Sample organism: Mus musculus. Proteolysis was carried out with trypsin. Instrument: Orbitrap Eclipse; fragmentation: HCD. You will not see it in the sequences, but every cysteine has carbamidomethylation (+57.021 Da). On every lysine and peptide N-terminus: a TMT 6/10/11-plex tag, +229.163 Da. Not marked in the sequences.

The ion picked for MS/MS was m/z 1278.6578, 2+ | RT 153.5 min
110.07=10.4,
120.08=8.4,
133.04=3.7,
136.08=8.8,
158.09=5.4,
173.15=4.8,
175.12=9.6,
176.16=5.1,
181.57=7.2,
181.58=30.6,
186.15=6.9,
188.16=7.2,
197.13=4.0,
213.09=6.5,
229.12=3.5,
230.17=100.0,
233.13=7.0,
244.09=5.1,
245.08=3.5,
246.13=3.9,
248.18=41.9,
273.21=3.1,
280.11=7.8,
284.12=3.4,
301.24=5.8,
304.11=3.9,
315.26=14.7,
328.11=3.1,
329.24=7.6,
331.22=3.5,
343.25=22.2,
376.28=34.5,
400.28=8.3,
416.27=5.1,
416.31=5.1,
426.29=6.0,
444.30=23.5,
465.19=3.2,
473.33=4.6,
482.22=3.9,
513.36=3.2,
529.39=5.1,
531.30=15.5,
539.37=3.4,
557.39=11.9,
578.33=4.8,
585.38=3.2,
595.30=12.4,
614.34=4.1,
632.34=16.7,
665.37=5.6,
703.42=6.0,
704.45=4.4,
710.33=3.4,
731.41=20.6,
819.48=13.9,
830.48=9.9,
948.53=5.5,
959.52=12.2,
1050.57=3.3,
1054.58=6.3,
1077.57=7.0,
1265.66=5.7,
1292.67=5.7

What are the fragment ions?
376.28 [y1+ +K] | 578.33 [y3+ +SD] | 665.37 [y4+ +S] | 1265.66 [y10+] | 343.25 [b1+ +L] | 444.30 [b2+ +T] | 557.39 [b3+ +I] | 704.45 [b4+ +F] | 819.48 [b5+ +D] | 948.53 [b6+ +E] | 1077.57 [b7+ +E] | 426.29 [b2-H2O+] | 539.37 [b3-H2O+] | 315.26 [a1+] | 416.31 [a2+] | 529.39 [a3+] | 244.09 [internal DAG] | 284.12 [internal PDA] | 328.11 [internal DPD] | 120.08 [Imm-F] | 230.17 [intact tag]

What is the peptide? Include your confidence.
1. LTIFDEEVDPDAGLFSSDK - 0.99

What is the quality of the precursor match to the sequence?
Using the theoretical m/z of 1278.6597, one obtains an error of -1.5 ppm.

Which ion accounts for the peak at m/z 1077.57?
The peak at m/z 1077.57 is the ion b7+, which here means the first 7 residues (LTIFDEE), charge 1+.

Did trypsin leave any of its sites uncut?
No missed sites.